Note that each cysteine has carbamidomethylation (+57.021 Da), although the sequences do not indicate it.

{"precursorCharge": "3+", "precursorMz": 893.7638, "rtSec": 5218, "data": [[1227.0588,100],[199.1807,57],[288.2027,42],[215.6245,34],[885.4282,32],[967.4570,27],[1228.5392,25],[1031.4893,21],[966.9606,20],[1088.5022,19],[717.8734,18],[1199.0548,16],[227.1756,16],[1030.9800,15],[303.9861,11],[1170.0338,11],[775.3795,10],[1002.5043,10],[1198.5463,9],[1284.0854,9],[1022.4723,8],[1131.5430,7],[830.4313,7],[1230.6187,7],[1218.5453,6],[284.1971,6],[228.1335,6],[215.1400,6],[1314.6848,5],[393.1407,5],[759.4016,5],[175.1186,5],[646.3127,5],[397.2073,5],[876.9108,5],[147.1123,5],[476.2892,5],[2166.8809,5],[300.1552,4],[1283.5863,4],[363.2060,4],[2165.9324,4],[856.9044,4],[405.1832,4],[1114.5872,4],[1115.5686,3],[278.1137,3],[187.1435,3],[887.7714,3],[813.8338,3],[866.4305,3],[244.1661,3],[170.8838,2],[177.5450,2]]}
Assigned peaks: y1 +R at 175.1186 | y2 +L at 288.2027 | y5 +NED at 646.3127 | y6 +L at 759.4016 | y7 +A at 830.4313 | y12++ at 717.8734 | y13++ +D at 775.3795 | y14++ +Y at 856.9044 | y15++ +G at 885.4282 | y16++ +Y at 966.9606 | y17++ +Q at 1030.9800 | y18++ +D at 1088.5022 | y19++ +Y at 1170.0338 | y20++ +G at 1198.5463 | y21++ +G at 1227.0588 | y22++ +L at 1283.5863 | b2 +LL at 227.1756 | b3 +G at 284.1971 | b9 at 967.4570 | y15-NH3++ at 876.9108 | y17-NH3++ at 1022.4723 | y21-NH3++ at 1218.5453 | b11-NH3 at 1228.5392 | a2 at 199.1807 | prec-H2O+++ at 887.7714 | int(LN) at 228.1335 | int(GGY) at 278.1137 | int(GGYD) at 393.1407 | y17++ iso1 at 1031.4893 | y20++ iso1 at 1199.0548 | y22++ iso1 at 1284.0854
Leading candidate: LLGGYDQYGYDGRDYLALNEDLR (50%); or LLGGYDQYGYDGRDYIALNEDLR (50%)
Neutral mass: 2678.270 Da

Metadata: Source organism: Bos taurus. Holstein bull calves were fed a high or moderate plane of nutrition for the first 12 weeks of life. Testes parenchyma proteomes were compared to see how early life nutrition affects testicular development. Experimental condition: material: testes parenchyma. The digesting enzyme was trypsin. Instrument = Q Exactive; fragmentation = HCD.